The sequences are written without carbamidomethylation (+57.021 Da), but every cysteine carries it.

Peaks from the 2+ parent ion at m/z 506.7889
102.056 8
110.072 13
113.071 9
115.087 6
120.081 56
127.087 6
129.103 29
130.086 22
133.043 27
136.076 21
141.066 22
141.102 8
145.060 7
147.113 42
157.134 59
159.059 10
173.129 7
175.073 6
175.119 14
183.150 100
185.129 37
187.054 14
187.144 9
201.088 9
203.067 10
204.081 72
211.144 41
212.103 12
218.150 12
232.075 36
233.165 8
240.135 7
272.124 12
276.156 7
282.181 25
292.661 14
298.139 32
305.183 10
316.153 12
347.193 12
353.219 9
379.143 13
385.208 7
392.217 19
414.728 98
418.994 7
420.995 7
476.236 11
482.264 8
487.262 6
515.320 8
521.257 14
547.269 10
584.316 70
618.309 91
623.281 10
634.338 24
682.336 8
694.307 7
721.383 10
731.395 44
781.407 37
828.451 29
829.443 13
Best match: LAPLAAEAEK 0.99
Monoisotopic mass: 1011.5601 Da
Intensity explained: 39%
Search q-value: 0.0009
Precursor neutral mass: 1011.563 Da
Residues the ladder does not order: L1-A2
Fragment assignments:
- 102.06: imm E
- 129.10: y1-H2O
- 130.09: y1-NH3
- 147.11: y1
- 157.13: a2
- 185.13: b2
- 272.12: int AAE
- 276.16: y2
- 282.18: b3
- 347.19: y3
- 353.22: int APLA
- 385.21: int LAAE
- 414.73: y8(2+)
- 476.24: y4
- 482.26: int PLAAE
- 547.27: y5
- 618.31: y6
- 731.40: y7
- 828.45: y8

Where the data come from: The proteins were cleaved with trypsin. Run on Q Exactive HF, fragmented with HCD.